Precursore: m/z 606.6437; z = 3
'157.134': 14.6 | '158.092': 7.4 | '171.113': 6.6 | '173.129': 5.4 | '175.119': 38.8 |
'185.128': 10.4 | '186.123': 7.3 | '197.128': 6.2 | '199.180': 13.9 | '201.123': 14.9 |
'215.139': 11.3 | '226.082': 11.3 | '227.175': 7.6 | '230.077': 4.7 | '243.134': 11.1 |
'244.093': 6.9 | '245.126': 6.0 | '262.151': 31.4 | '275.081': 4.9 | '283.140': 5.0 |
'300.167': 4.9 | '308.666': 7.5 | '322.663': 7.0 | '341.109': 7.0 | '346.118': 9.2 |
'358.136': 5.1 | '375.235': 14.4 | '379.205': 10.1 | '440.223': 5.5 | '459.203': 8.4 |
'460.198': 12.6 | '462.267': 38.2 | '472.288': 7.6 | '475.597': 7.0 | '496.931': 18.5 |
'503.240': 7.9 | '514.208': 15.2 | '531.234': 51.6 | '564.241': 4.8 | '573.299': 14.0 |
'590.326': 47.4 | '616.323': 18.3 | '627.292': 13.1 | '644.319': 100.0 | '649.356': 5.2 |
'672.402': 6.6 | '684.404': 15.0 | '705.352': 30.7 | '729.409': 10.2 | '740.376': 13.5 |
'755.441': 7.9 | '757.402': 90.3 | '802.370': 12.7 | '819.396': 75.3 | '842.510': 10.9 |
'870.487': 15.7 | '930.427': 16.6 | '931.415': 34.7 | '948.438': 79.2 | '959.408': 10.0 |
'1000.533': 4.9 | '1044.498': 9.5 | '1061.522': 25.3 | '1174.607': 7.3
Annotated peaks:
- 644.32: b5
- 757.40: b6
- 948.44: y8
- 819.40: y7
- 531.23: b4
- 590.33: y5
- 175.12: y1
- 462.27: y4
- 931.42: y8-NH3
- 262.15: y2
- 705.35: y6
- 1061.52: y9
- 616.32: a5
- 930.43: y8-H2O
- 870.49: b7
- 514.21: b4-NH3
- 201.12: int. SI
- 157.13: int. AI-CO
- 375.24: y3
- 573.30: y5-NH3
- 199.18: int. IL-CO
- 740.38: b6-NH3
- 627.29: b5-NH3
- 802.37: y7-NH3
- 460.20: b3
- 215.14: int. IE-CO
- 226.08: int. EN-H2O
- 243.13: int. IE
- 185.13: int. AI
- 729.41: a6
- 379.21: b6++
- 1044.50: y9-NH3
- 346.12: int. NC[Carbamidomethyl]A
- 459.20: int. NC[Carbamidomethyl]AI
- 503.24: a4
- 227.18: int. IL
- 158.09: y1-NH3
- 186.12: b1
- 1174.61: y10
- 322.66: b5++
- 244.09: int. EN
- 245.13: y2-NH3
- 173.13: int. SI-CO
- 358.14: int. NDQ
- 283.14: b2-NH3
- 275.08: int. NC[Carbamidomethyl]
- 300.17: b2
- 230.08: int. ND
Suggested sequence: [Carbamidomethyl]-KNC[Carbamidomethyl]AILIENDQSISR (0.85) / K[Carbamidomethyl]NC[Carbamidomethyl]AILIENDQSISR (0.05)
Share of listed intensity explained: 89%
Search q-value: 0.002
From protein: Nibrin (NBN, O60934)
Location: 29-43
Organism: Homo sapiens
Measured neutral mass: 1816.909 Da
Residues whose order the peaks leave open: none

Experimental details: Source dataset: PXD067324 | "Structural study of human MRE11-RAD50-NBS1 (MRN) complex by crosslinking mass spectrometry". The sample derives from Homo sapiens. The sample: material: purified recombinant MRN complex with ATM and DNA; strain: Expi293F (expression host); treatment: BS3 crosslinking with 80 bp dsDNA, ATP and ATM; extract: in-gel trypsin digest. For digestion, trypsin was used. MS/MS acquired on Orbitrap Exploris 480. Fragment peaks have been charge-reduced to 1+ wherever their charge could be determined.